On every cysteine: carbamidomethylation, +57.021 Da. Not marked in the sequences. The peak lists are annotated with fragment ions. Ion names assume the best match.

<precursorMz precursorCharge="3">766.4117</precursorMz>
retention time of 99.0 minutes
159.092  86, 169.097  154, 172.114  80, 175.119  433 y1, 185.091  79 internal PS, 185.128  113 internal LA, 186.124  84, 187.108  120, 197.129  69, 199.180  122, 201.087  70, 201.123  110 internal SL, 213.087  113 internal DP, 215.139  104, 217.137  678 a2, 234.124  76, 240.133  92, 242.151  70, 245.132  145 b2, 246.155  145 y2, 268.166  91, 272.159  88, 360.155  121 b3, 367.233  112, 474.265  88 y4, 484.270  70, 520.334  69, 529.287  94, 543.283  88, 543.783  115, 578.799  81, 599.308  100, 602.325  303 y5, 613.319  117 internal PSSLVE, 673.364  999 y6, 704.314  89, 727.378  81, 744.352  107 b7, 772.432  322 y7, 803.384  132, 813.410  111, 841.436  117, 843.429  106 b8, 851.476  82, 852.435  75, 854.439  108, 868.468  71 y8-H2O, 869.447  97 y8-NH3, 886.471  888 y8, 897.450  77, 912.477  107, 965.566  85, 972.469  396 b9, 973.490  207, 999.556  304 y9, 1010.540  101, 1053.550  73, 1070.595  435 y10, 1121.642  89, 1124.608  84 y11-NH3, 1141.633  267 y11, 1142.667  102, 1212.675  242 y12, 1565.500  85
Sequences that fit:
1. MIDPSSLVELAAALNVAQEVAR: 0.99
Chemical formula: C99H169N27O33S
Monoisotopic mass: 2296.2097 Da
Error: +1.6 ppm
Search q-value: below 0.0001
From protein: TNase-like domain-containing protein (PHATRDRAFT_50440, B7GE46)
Taxon: Phaeodactylum tricornutum

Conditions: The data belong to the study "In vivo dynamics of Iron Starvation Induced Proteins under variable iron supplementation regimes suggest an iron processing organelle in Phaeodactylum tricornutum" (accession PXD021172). This one is from Phaeodactylum tricornutum. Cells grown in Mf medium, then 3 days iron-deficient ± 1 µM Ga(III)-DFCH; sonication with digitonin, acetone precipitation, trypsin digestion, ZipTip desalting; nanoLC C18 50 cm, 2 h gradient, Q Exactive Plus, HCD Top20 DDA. Conditions of this sample: material: cells. Proteins were proteolysed with trypsin. What were the spectra measured on? Q Exactive Plus.